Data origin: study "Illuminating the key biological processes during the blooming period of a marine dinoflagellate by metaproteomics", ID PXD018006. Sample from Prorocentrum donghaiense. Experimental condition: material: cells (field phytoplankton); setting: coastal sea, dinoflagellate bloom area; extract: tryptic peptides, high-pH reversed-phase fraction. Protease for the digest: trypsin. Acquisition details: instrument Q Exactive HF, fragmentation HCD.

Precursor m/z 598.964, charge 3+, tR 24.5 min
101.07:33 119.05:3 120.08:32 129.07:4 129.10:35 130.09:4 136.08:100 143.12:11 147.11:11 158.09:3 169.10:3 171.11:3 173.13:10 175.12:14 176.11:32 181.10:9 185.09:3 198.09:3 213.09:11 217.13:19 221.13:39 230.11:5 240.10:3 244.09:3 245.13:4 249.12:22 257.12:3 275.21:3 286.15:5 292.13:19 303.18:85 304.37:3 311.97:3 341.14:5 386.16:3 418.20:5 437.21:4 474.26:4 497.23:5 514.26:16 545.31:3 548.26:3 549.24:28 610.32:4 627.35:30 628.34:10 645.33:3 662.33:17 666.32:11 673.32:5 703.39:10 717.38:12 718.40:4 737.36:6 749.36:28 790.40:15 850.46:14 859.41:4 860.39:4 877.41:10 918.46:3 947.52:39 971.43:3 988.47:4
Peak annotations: y1 = 175.12, y2 = 303.18, y3 = 418.20, y4 = 549.24, y5 = 662.33, y6 = 749.36, y7 = 877.41, b5 = 514.26, b6 = 627.35, b7 = 790.40, b8 = 918.46, y1-NH3 = 158.09, y2-NH3 = 286.15, y7-H2O = 859.41, y7-NH3 = 860.39, b5-NH3 = 497.23, b5-NH3++ = 249.12, b6-NH3 = 610.32, int EN = 244.09, int QQ = 257.12, int YQ = 292.13, int AENA = 386.16, imm(Q) = 101.07, imm(Y) = 136.08
Suggested sequence: KAENALYQQSIMDQR
Certainty: 99%
Modifications: none | Formula: C75H123N23O26S | Monoisotopic mass: 1793.8730 Da | Backbone bonds with an ion: 10 of 14 | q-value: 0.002 | Order taken from the database: K1-A5